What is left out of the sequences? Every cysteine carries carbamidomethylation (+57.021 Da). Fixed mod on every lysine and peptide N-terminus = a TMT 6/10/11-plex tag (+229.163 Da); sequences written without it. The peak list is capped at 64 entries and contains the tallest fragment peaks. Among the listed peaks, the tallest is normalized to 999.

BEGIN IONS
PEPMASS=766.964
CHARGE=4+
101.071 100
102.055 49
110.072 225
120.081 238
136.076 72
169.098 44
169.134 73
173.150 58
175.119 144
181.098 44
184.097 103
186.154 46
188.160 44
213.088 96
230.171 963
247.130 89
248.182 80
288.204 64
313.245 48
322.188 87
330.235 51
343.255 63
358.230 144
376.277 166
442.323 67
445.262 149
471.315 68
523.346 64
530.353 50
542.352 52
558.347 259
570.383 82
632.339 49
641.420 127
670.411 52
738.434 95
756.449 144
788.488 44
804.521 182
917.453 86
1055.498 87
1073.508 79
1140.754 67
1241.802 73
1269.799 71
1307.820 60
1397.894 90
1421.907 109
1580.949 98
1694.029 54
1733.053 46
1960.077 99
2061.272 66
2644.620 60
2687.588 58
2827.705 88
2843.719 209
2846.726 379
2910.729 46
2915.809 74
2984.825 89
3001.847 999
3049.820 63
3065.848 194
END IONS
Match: QLAQIKEM(+15.99)VELPLRHPALFK [99%]
PTMs: oxidation on M8
Intensity explained: 35%
Neutral mass: 3063.827 Da
Stretches of unproven order: I5-K6, M8-L11, P12-H15, P16-L18
Annotated peaks: 101.071: Imm-Q; 102.055: Imm-E; 110.072: Imm-H; 120.081: Imm-F; 230.171: cleaved tag; 330.235: a1; 358.230: b1; 376.277: y1; 471.315: b2; 523.346: y2; 542.352: b3; 670.411: b4; 804.521: y5; 1140.754: b6; 1241.802: a7; 1269.799: b7; 1307.820: y9; 1580.949: b10-CH4SO; 1694.029: b11-CH4SO

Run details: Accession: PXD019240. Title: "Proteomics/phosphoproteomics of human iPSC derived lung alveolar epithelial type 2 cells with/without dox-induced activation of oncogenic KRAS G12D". Sample: Homo sapiens. Conditions of this sample: strain: iPSC line with NKX2-1 GFP and SFTPC tdTomato reporters; material: iPSC-derived alveolar epithelial type 2 cells; genotype: doxycycline-inducible KRAS G12D in AAVS1; extract: whole proteome; tmt mix: doxycycline vs vehicle. Digestion of the proteins employed trypsin. Data were collected on Q Exactive HF-X. Where isotope peaks gave a fragment's charge, it was converted to its singly charged m/z.